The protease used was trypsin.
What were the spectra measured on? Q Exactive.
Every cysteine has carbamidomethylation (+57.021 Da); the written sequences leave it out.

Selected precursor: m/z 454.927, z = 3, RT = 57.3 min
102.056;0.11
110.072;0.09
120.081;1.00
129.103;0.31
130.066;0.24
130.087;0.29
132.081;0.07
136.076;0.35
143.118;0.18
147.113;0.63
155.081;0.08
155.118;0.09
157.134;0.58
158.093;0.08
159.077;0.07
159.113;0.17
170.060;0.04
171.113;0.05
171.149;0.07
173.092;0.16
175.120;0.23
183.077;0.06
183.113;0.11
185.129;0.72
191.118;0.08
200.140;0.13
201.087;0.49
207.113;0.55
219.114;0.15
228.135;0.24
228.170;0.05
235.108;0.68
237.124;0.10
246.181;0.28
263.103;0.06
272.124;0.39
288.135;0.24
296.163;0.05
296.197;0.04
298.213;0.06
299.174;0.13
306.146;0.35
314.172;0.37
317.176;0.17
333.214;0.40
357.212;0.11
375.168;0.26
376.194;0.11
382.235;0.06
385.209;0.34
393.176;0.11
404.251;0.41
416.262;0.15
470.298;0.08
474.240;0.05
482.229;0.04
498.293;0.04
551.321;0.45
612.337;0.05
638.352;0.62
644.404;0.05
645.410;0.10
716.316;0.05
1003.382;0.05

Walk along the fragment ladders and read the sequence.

At charge 3+, a precursor m/z of 454.927 gives a neutral mass of 1361.759 Da.

y series, C-terminal end first, starting from the mass of water plus a proton (19.018):
y1 147.113: +128.095 = K
y2 246.181: +99.068 = V
y3 333.214: +87.033 = S
y4 404.251: +71.037 = A
y5 551.321: +147.070 = F
y6 638.352: +87.031 = S
Whole peptide (MH+) minus the last y ion: 724.41 = unidentified residues

For the b series, read from the N-terminus and start from a proton (1.007):
b2 185.129: +184.122 = a gap consistent with A + L/I
b3 314.172: +129.043 = E
b4 385.209: +71.037 = A
b5 498.293: +113.084 = L/I
b6 612.337: +114.044 = N

Between the cleavages of b 612.337 and y 638.352, by the precursor mass: 113.08 = L/I

These steps get as far as [184.122 Da]EALNLSFASVK, leaving the gaps open. I and L are not distinguished.

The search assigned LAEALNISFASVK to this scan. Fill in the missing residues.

184.122: LA, 184.121 by calculation
The whole peptide comes to 1361.755 Da, against 1361.759 measured.

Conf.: 99%
Identified fragments: 102.056 is imm(E), 120.081 is imm(F), 129.103 is y1-H2O, 130.087 is y1-NH3, 147.113 is y1, 157.134 is a2, 159.077 is internal AS, 173.092 is internal AE-CO, 183.077 is internal AE-H2O, 185.129 is b2, 191.118 is internal FA-CO, 200.140 is internal LN-CO, 201.087 is internal AE, 207.113 is internal SF-CO, 219.114 is internal FA, 228.135 is internal LN, 228.170 is y2-H2O, 235.108 is internal SF, 246.181 is y2, 272.124 is internal AEA, 288.135 is internal SFA-H2O, 296.163 is b3-H2O, 299.174 is internal ALN, 306.146 is internal SFA, 314.172 is b3, 333.214 is y3, 357.212 is a4, 385.209 is b4, 393.176 is internal SFAS, 404.251 is y4, 470.298 is a5, 498.293 is b5, 551.321 is y5, 612.337 is b6, 638.352 is y6